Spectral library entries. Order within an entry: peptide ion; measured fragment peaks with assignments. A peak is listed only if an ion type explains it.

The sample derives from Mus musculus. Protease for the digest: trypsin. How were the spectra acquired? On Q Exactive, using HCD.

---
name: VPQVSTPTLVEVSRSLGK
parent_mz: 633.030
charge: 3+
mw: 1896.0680
masses: [147.11, 169.13, 197.13, 204.14, 325.19, 438.25, 594.33, 600.01, 643.38, 647.38, 693.90, 737.42, 746.46, 786.95, 842.48, 850.98, 875.51, 974.56, 1285.76]
heights: [41, 19, 19, 16, 25, 7, 18, 100, 31, 7, 14, 44, 7, 58, 24, 31, 39, 19, 13]
assignment: ["y1", "a2", "b2", "y2", "b3", "y8 2+", "b6-H2O", "y17 3+", "y12 2+", "y6", "y13 2+", "y14 2+", "y7", "y15 2+", "y16-NH3 2+", "y16 2+", "y8", "y9", "y12"]
Confidence in the match: 0.99

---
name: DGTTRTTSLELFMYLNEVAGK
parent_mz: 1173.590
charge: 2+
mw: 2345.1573
masses: [201.12, 204.13, 244.09, 275.17, 343.16, 357.18, 374.24, 391.20, 503.28, 520.24, 531.26, 588.30, 600.30, 617.33, 652.83, 661.83, 727.35, 730.42, 733.35, 808.89, 893.47, 933.46, 986.97, 1024.52, 1062.51, 1116.07, 1164.58, 1171.59, 1284.68, 1322.66, 1453.70, 1616.76, 1729.84, 1843.88, 1972.94, 2072.02, 2143.07]
heights: [3, 32, 12, 57, 4, 6, 37, 3, 18, 11, 3, 5, 3, 23, 6, 26, 14, 19, 4, 13, 29, 15, 45, 25, 26, 100, 29, 15, 15, 37, 49, 32, 29, 14, 26, 28, 21]
assignment: ["internal SL", "y2", "internal NE", "y3", "internal NEV", "internal LNE", "y4", "internal YLN", "y5", "internal YLNE", "b5", "b11 2+", "y6-NH3", "y6", "b12-H2O 2+", "b12 2+", "b13 2+", "y7", "b7", "b14 2+", "y8", "b9", "b17 2+", "y9", "b10", "y20 2+", "p-H2O 2+", "y10", "y11", "b12", "b13", "b14", "b15", "b16", "b17", "b18", "b19"]
Confidence in the match: 0.99

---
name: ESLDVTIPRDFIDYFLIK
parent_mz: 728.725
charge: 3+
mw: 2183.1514
masses: [173.13, 183.11, 187.14, 189.09, 199.07, 201.12, 217.08, 229.12, 260.20, 298.14, 312.16, 316.15, 373.28, 427.18, 445.19, 520.35, 526.25, 627.30, 683.41, 705.38, 713.89, 744.37, 770.43, 798.44, 820.96, 870.49, 928.01, 984.55, 1028.06, 1028.57, 1426.78]
heights: [7, 4, 4, 9, 15, 8, 9, 12, 18, 5, 16, 9, 7, 48, 5, 4, 5, 8, 18, 3, 52, 7, 24, 6, 100, 39, 55, 19, 5, 7, 3]
assignment: ["internal SL-CO", "internal SL-H2O", "y3 2+", "a2", "b2-H2O", "internal SL", "b2", "internal LD", "y2", "internal SLD-H2O", "b3-H2O", "internal SLD", "y3", "b4-H2O", "b4", "y4", "b5-H2O", "b6-H2O", "y5", "y11-NH3 2+", "y11 2+", "internal PRDFID", "y12 2+", "y6", "y13 2+", "y14 2+", "y15 2+", "y16 2+", "y17 2+", "y17 2+ 13C", "y11"]
Confidence in the match: 0.99